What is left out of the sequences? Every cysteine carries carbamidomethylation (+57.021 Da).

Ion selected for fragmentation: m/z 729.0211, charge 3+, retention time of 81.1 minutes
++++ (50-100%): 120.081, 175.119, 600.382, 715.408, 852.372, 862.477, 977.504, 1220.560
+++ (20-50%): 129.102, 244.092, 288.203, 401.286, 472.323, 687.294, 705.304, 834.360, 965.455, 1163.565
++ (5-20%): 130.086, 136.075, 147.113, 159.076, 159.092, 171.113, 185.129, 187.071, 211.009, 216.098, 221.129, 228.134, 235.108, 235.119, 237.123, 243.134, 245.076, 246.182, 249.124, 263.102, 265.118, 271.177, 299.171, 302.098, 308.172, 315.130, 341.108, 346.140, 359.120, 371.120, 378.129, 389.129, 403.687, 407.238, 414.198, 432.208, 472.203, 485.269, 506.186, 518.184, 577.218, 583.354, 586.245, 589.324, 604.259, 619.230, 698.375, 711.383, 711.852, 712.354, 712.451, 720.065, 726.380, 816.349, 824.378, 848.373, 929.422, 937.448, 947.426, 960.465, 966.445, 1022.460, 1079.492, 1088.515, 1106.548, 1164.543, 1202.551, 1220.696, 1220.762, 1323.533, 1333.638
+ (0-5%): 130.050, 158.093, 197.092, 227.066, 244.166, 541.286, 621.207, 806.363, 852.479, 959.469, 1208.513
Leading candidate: KSTN[+0.9840]GDTFLGGEDFDQALLR [99%]
Theoretical neutral mass: 2184.0335 Da
Error: +3.6 ppm
Matched intensity: 69%
Species: Homo sapiens
Measured neutral mass: 2184.041 Da
Order taken from the database: K1-T3, G5-D6
Peak identities: y1 at 175.119 | y2 at 288.203 | y3 at 401.286 | y4 at 472.323 | y5 at 600.382 | y6 at 715.408 | y7 at 862.477 | y8 at 977.504 | y9 at 1106.548 | y10 at 1163.565 | b3²⁺ at 159.092 | b4 at 432.208 | b6 at 604.259 | b7 at 705.304 | b8 at 852.372 | b9 at 965.455 | b11 at 1079.492 | y1-NH3 at 158.093 | y2-NH3 at 271.177 | y5-NH3 at 583.354 | y6-NH3 at 698.375 | b3-H2O at 299.171 | b4-H2O at 414.198 | b5-NH3 at 472.203 | b6-H2O at 586.245 | b7-H2O at 687.294 | b8-H2O at 834.360 | a8 at 824.378 | internal GE-CO at 159.076 | internal LG at 171.113 | internal AL at 185.129 | internal GE at 187.071 | internal DQ-CO at 216.098 | internal TF-CO at 221.129 | internal ED-H2O at 227.066 | internal LGG at 228.134 | internal DF-CO at 235.108 | internal DQ at 244.092 | internal ED at 245.076 | internal TF at 249.124 | internal DF at 263.102 | internal GED at 302.098 | internal DQA at 315.130 | internal GGED at 359.120 | internal DFD at 378.129 | internal TN[+0.9840]GD at 389.129 | internal DFDQ at 506.186 | imm(F) at 120.081

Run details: Species sampled: Homo sapiens. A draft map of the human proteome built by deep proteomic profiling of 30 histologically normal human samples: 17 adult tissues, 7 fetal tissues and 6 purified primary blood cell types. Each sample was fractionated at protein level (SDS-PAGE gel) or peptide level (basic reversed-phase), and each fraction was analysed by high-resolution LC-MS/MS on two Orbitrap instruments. Conditions of this sample: clinical group: histologically normal; time: fetal; material: liver; extract: basic reversed-phase peptide fractionation; method: basic reversed-phase fractionation, LTQ Orbitrap Elite; fraction: 18. Frag. method: HCD.